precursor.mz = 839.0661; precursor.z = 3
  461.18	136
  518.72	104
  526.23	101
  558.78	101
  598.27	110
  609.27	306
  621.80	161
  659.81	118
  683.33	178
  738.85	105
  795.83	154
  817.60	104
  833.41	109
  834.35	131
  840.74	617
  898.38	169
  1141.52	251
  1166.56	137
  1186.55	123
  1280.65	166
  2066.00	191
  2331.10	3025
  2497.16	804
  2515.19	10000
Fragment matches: y11 1280.65, y21 2331.10, b5 598.27, b9 898.38, b14++ 738.85, b21++ 1141.52, b12-H2O++ 609.27, prec 2515.19
Peptide call: SPHEFDAGGHSLLQNTTNFDISK
Confidence: 90%
Modifications: none
Theoretical neutral mass: 2514.1775 Da
Precursor error: -0.4 ppm
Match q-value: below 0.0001
From protein: Iron complex outermembrane recepter protein (SAMN05444388_105210, A0A1M5P2F0)
Measured neutral mass: 2514.176 Da

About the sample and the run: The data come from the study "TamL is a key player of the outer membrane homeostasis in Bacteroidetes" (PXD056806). The analysed material came from Flavobacterium johnsoniae. The study asks what the TamA-like lipoprotein TamL does in the Bacteroidota Flavobacterium johnsoniae, using an IPTG-controlled TamL depletion strain. Cells were grown with IPTG (TamL expressed) or without it (TamL depleted), and outer membrane fractions and outer membrane vesicles were compared by label-free proteomics, with lipidomics and pull-downs as further analyses. Conditions of this sample: medium: CYE medium. Proteolytic enzyme: trypsin. The instrument in this experiment was timsTOF Pro.